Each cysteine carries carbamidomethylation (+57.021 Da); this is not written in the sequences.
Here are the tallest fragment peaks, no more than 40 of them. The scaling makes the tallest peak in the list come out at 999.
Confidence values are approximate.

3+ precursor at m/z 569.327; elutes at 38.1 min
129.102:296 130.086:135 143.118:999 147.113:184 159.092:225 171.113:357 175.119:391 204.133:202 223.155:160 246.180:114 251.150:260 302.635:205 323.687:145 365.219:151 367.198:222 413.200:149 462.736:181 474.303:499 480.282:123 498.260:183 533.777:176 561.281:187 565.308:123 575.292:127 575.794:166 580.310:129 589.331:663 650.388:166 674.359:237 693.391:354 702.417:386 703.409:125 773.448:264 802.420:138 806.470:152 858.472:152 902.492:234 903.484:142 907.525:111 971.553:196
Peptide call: AVVNTHLLSPEWLVK
Conf.: very likely
PTMs: none; Elemental formula: C80H128N20O21; Monoisotopic mass: 1704.9563 Da; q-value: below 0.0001; Protein match: Clathrin heavy chain (EmuJ_000122200, A0A087VZ25); Position in protein: 639-653; Observed mass: 1704.959 Da; Order not shown by the fragments: A1-V2, V3-L7, S9-W12
Peak identities: [(129.102, "y1-H2O"), (130.086, "y1-NH3"), (143.118, "a2"), (147.113, "y1"), (159.092, "Imm-W"), (171.113, "b2"), (246.180, "y2"), (367.198, "b4-NH3"), (674.359, "b12(2+)"), (858.472, "y7"), (971.553, "y8")]
Further peaks fit a co-eluting peptide: ATHPPGLQEAIDSLVR (3+, m/z 568.64): y1 175.119, y4 474.303, b6 561.281, y5 589.331, y6 702.417, y7 773.448, b8 802.420, y8 902.492

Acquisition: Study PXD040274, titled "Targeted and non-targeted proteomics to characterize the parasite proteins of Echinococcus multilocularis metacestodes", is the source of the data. The sample originates from Echinococcus multilocularis. Conditions of this sample: material: metacestode vesicle tissue; method: nanoLC C18, Q Exactive, data-dependent label-free. The digesting enzyme was trypsin. Fragmentation | HCD.